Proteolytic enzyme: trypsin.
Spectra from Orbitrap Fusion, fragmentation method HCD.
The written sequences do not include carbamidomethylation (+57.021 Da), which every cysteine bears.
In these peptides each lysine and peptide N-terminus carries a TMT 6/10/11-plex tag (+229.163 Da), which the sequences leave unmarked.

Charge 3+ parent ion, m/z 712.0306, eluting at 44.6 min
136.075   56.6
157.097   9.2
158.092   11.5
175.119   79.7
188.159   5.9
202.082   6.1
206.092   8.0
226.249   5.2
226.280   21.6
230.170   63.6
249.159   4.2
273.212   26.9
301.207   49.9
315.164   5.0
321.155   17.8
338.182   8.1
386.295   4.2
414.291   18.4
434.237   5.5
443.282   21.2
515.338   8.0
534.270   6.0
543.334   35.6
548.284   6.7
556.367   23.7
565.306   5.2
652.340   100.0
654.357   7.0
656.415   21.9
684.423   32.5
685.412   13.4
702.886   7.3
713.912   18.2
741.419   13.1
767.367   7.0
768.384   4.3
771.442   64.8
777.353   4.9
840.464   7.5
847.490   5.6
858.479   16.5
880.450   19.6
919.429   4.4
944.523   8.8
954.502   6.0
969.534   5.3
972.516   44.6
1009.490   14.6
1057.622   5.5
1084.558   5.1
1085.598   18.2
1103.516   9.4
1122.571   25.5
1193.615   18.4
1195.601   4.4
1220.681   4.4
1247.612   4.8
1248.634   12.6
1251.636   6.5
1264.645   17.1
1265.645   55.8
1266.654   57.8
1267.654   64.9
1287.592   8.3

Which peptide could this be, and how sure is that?
  AAALQYPSPSAAQDMVER	0.99

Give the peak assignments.
175.119,y1+
230.170,cleaved tag
136.075,Y immonium
301.207,b1+
684.423,b5+
273.212,a1+
556.367,b4+
443.282,b3+
158.092,y1-NH3+
1103.516,y10+
1287.592,y12+
534.270,y4+
847.490,b6+
777.353,y6+
919.429,y8+

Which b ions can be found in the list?
b1, b3, b4, b5 and b6.

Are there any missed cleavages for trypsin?
The peptide contains none.